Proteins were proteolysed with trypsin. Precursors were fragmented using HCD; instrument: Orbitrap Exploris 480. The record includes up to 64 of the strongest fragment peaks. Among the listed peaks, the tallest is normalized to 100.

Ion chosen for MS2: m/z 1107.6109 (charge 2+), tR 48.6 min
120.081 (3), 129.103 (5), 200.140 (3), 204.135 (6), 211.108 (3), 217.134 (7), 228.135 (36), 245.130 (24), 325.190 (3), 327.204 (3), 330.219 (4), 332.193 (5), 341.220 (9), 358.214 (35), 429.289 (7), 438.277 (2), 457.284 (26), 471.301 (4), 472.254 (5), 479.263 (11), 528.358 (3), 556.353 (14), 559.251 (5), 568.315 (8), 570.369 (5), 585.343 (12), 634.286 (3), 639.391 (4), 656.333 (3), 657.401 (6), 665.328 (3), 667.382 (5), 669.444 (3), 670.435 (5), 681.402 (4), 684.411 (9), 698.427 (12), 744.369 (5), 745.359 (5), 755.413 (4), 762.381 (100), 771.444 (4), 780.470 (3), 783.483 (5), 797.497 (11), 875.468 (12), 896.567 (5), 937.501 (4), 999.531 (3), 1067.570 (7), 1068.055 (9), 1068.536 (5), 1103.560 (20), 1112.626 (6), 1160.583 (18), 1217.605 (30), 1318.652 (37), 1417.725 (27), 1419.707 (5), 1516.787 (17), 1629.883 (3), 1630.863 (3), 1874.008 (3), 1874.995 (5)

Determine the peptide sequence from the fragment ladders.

The 2+ precursor ion, m/z 1107.6109, has neutral mass 2213.207 Da.

Beginning at water plus a proton (19.018), read the y ions from the C-terminus:
y2 204.135: +185.117 = a gap that could be G + K
y3 332.193: +128.058 = Q
y4 479.263: +147.070 = F
y ion 665.328: +186.065 = a gap that could be W, or A + D, or E + G
y ion 762.381: +97.053 = P
y ion 875.468: +113.087 = L/I
y ion 1103.560: +228.092 = a gap that could be D + L/I, or E + V, or M + P, or N + N
y ion 1160.583: +57.023 = G
y ion 1217.605: +57.022 = G
y ion 1318.652: +101.047 = T
y ion 1417.725: +99.073 = V
y ion 1516.787: +99.062 = V
y ion 1629.883: +113.096 = L/I
y ion 1874.008: +244.125 = a gap that could be F + P, or L/I + M
From: last y ion; to: whole peptide (MH+); difference: 340.21 = a gap of unknown composition

b series read N-terminus first; origin at a proton (1.007):
b2 228.135: +227.128 = a gap that could be A + R, or L/I + N, or Q + V
b3 341.220: +113.085 = L/I
b4 438.277: +97.057 = P
b5 585.343: +147.066 = F
b6 698.427: +113.084 = L/I
b7 797.497: +99.070 = V
b8 896.567: +99.070 = V

From these steps alone: <gap 227.128>LPFLVVTGG<gap 228.092>LP<gap 186.065>FQ<gap 185.117>. L = Leu or Ile.

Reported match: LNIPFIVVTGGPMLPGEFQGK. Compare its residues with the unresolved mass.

227.128 = LN (calculated 227.127)
228.092 = PM (calculated 228.093)
186.065 = GE (calculated 186.064)
185.117 = GK (calculated 185.116)
Total: 2213.192 Da calculated, 2213.207 Da from the precursor.

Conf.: very strong
Fragment matches:
204.135 → y2
332.193 → y3
479.263 → y4
665.328 → y6
762.381 → y7
875.468 → y8
1103.560 → y10
1160.583 → y11
1217.605 → y12
1318.652 → y13
1417.725 → y14
1516.787 → y15
1629.883 → y16
1874.008 → y18
937.501 → y18++
228.135 → b2
341.220 → b3
438.277 → b4
585.343 → b5
698.427 → b6
797.497 → b7
896.567 → b8
129.103 → y1-H2O
744.369 → y7-H2O
745.359 → y7-NH3
211.108 → b2-NH3
568.315 → b5-NH3
681.402 → b6-NH3
780.470 → b7-NH3
200.140 → a2
670.435 → a6
217.134 → internal PF-CO
245.130 → internal PF
325.190 → internal NIP
358.214 → internal IPF
457.284 → internal PFIV
471.301 → internal IPFI
556.353 → internal PFIVV
559.251 → internal PGEFQ
657.401 → internal PFIVVT
120.081 → immonium F